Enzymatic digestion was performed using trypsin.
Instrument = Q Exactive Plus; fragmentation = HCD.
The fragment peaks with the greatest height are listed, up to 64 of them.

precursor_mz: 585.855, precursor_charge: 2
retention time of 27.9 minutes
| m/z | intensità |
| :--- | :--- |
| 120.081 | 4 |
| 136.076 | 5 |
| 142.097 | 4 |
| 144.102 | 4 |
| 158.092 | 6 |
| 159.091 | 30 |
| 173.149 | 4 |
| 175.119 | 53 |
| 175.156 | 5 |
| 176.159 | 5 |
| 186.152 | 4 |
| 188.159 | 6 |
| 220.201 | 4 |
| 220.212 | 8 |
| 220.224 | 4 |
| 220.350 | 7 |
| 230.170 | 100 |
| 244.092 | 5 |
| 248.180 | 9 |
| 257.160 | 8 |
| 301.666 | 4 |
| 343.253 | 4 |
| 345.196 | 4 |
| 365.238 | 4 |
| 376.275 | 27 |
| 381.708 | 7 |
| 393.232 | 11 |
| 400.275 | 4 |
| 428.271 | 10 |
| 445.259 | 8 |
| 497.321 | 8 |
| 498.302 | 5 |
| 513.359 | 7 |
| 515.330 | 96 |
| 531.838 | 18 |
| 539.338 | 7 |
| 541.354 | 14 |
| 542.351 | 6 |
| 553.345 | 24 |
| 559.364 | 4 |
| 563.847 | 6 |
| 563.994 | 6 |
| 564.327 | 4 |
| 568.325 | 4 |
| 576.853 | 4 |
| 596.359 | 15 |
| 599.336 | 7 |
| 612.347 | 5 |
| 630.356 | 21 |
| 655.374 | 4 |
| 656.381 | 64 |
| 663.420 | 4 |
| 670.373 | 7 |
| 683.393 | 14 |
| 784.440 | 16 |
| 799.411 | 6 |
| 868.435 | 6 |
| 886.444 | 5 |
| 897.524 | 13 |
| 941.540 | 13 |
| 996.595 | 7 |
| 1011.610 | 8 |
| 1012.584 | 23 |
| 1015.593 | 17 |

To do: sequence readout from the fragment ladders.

The precursor m/z of 585.855 at charge 2+ translates to a neutral mass of 1169.695 Da.

The y-ion series, read from the C-terminus, with a start of 19.018 (water plus a proton):
y1 175.119: +156.101 = R
y(n) 515.330: +340.211 = an unread stretch
y(n) 630.356: +115.026 = a gap consistent with D
Subtracting the last y ion from MH+: 540.35 = an unread stretch

b series, read from the N-terminus, starting from a proton (1.007):
b2 428.271: +427.264 = a gap that could be P + T, after taking off the terminal +229.16
b3 541.354: +113.083 = L/I
b4 656.381: +115.027 = a gap consistent with D
b5 784.440: +128.059 = Q
b6 897.524: +113.084 = L/I
b7 996.595: +99.071 = V
The whole peptide (MH+ - H2O) lies 156.10 above the last b ion, matching R

What the steps support is {427.264}L{115.027}QLVR; they leave the rest open. Mass does not tell L from I, so L stands for either.

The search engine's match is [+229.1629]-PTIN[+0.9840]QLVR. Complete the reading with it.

The gap of 427.264 is [+229.1629]-PT, calculated 427.263.
The gap of 115.027 is N[+0.9840], calculated 115.027.
The peptide's calculated mass is 1169.697 Da.

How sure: 99%
Fragment assignments: 175.119 y1, 515.330 y4, 630.356 y5, 428.271 b2, 541.354 b3, 656.381 b4, 784.440 b5, 897.524 b6, 996.595 b7, 158.092 y1-NH3, 257.160 y2-NH3, 497.321 y4-H2O, 498.302 y4-NH3, 400.275 a2, 513.359 a3, 576.853 p-H2O²⁺, 230.170 tag ion